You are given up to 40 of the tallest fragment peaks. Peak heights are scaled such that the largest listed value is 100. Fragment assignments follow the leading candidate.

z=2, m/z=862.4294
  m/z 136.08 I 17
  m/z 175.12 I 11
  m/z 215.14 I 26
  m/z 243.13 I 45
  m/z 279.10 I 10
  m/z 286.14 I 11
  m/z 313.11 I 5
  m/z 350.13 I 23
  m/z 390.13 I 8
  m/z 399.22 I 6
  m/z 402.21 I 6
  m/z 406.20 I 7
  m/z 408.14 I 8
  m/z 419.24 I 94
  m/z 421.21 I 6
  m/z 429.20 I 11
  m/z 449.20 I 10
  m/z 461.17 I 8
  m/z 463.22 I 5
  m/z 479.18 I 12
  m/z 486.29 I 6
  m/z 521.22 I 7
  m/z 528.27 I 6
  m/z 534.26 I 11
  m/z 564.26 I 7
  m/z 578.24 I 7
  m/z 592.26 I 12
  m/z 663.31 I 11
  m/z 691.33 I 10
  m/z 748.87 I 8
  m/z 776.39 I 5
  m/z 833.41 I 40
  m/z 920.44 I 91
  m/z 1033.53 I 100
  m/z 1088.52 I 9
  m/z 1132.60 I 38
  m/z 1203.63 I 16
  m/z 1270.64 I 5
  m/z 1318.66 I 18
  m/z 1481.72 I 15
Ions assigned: 175.12 y1 | 419.24 y3 | 534.26 y4 | 663.31 y5 | 776.39 y6 | 833.41 y7 | 920.44 y8 | 1033.53 y9 | 1132.60 y10 | 1203.63 y11 | 1318.66 y12 | 1481.72 y13 | 243.13 b2 | 406.20 b3 | 521.22 b4 | 592.26 b5 | 691.33 b6 | 402.21 y3-NH3 | 215.14 a2 | 564.26 a5 | 279.10 int. YD | 286.14 int. DAV | 350.13 int. YDA | 390.13 int. EYD-H2O | 399.22 int. DAVI | 408.14 int. EYD | 449.20 int. YDAV | 479.18 int. EYDA | 136.08 Y immonium
Candidate peptides:
* LEYDAVISGIEDPFR: 0.99
Modified residues: none
Monoisotopic mass: 1722.8465 Da
Precursor mass error: -1.3 ppm
Bonds covered: 12 of 14
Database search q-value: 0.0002
From protein: Cytochrome c oxidase subunit 5B, mitochondrial-like (LOC116293576, A0A6P8HW62)

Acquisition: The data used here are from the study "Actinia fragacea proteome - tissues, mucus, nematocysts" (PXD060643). The origin of the sample is Actinia fragacea. Recorded for this sample: extract: SDT buffer protein extract, trypsin digest. Peptides were generated by digestion with trypsin. Note that the instrument was Q Exactive HF.